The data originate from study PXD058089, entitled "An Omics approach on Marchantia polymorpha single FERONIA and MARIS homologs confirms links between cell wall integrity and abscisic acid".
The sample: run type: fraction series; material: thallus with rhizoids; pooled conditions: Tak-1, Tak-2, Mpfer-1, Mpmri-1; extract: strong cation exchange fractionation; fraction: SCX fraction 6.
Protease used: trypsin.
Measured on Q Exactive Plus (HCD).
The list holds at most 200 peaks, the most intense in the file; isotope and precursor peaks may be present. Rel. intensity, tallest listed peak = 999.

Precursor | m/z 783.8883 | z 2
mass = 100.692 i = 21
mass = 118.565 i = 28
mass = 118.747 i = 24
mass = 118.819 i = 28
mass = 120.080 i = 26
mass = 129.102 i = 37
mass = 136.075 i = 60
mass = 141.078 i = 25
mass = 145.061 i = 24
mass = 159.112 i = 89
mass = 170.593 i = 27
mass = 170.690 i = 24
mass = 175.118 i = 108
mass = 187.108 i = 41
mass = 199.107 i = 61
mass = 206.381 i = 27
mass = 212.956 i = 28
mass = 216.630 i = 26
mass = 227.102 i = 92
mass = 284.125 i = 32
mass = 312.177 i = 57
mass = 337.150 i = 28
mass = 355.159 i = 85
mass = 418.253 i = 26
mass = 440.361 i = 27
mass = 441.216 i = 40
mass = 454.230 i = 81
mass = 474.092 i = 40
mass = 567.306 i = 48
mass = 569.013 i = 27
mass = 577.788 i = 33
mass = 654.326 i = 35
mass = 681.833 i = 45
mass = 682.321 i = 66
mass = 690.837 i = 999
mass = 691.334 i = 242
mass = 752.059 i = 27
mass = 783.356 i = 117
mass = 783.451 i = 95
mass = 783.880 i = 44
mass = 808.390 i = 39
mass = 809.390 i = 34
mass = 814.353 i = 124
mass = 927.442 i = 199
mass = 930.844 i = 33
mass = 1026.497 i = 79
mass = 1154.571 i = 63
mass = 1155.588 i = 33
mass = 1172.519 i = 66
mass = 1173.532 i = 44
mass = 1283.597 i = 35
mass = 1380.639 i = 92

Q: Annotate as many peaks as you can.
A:
175.12: y1
312.18: y2
441.22: y3
654.33: y5
814.35: y6
927.44: y7
1026.50: y8
1154.57: y10
577.79: y10^2
1283.60: y11
1380.64: y12
690.84: y12^2
187.11: b2
681.83: y12-18^2
682.32: y12-17^2
159.11: a2
783.88: prec^2
199.11: internal-PE-28
227.10: internal-PE
284.13: internal-PEG
355.16: internal-PEGA
454.23: internal-PEGAV
691.33: y12^2 isotope

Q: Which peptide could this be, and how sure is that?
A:
1. SVPEGAVIC(+57.02)NVEHR (prob. 99%)

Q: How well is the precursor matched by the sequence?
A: The deviation from the calculated m/z of 783.8883 is 0.0 ppm.

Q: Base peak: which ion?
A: m/z 690.837 is due to y12^2, that is, the last 12 residues (PEGAVICNVEHR), charge 2+.

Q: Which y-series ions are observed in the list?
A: y1, y2, y3, y5, y6, y7, y8, y10, y11 and y12.